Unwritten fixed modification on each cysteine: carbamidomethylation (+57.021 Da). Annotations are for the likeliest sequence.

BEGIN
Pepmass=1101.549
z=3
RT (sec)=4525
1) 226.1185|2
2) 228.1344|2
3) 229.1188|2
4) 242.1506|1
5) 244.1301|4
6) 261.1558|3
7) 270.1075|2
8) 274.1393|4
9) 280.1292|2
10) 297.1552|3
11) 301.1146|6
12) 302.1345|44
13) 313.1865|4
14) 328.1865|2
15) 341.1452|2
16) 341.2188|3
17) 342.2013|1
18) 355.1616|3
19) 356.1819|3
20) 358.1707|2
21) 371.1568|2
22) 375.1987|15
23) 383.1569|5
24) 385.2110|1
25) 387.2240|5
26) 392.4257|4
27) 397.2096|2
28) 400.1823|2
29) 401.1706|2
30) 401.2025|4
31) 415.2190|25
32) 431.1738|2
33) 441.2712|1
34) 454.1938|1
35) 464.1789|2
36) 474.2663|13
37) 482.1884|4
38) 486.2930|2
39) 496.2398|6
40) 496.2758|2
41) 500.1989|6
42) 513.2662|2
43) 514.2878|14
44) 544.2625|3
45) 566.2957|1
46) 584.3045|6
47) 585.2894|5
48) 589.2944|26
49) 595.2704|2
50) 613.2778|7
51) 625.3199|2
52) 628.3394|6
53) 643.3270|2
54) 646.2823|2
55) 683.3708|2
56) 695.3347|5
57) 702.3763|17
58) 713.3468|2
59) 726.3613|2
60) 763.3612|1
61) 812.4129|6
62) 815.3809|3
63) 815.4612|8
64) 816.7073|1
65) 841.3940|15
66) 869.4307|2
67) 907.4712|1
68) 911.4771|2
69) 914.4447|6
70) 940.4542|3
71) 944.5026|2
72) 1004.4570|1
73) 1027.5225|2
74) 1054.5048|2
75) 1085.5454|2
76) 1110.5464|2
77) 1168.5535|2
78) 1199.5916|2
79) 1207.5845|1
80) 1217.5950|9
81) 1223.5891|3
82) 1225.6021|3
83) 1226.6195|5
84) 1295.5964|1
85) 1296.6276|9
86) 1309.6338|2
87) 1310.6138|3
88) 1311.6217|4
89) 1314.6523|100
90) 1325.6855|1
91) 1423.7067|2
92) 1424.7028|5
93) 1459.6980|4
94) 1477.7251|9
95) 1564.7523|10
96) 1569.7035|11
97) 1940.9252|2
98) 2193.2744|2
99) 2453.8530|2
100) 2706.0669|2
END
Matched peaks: y2 +NK 261.1558 | y3 +N 375.1987 | y4 +V 474.2663 | y5 +D 589.2944 | y6 +I 702.3763 | y7 +I 815.4612 | y8 +E 944.5026 | y11 +DGT 1217.5950 | y12 +P 1314.6523 | y13 +Y 1477.7251 | y14 +S 1564.7523 | b3 +SDV 302.1345 | b4 +L 415.2190 | b5 +V 514.2878 | b6 +E 643.3270 | b8 +N(+0.98)G 815.3809 | b9 +V 914.4447 | b10 +I 1027.5225 | b12 +QA 1226.6195 | b13 +V 1325.6855 | y2-NH3 244.1301 | y3-NH3 358.1707 | y10-NH3 1085.5454 | y11-H2O 1199.5916 | y12-H2O 1296.6276 | y13-H2O 1459.6980 | b4-H2O 397.2096 | b5-H2O 496.2758 | b6-H2O 625.3199 | a3 274.1393 | a4 387.2240 | a5 486.2930 | internal NL 228.1344 | internal VE 229.1188 | internal IQ 242.1506 | internal PDG 270.1075 | internal GEN 301.1146 | internal IQA 313.1865 | internal DVL 328.1865 | internal VIQ 341.2188 | internal LVE 342.2013 | internal PDGT 371.1568 | internal N(+0.98)GVI 385.2110 | internal VGEN 400.1823 | internal GTEI 401.2025 | internal VLVE 441.2712 | internal PDGTE 500.1989 | internal PDGTEI 613.2778
Top candidate: SDVLVEN(+0.98)GVIQAVGENLSYPDGTEIIDVNNK
Posterior probability: 95%
PTMs: deamidation on N7
Elemental formula: C142H228N36O54
Matched intensity: 71%
Bond coverage: 20 of 30
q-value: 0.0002
Species: Schistosoma mansoni
Order not fixed by the main ion series: S1-V3, N7-G8, Q11-A12, G14-L17, D21-T23, N30-K31

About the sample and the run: The sample was obtained from Schistosoma mansoni. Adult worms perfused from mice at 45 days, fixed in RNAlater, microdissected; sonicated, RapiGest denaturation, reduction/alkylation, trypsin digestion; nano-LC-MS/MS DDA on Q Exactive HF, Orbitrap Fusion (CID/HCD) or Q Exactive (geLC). The sample: material: esophageal fragment; time: adult, 45 days after mouse infection. Digestion protease: trypsin.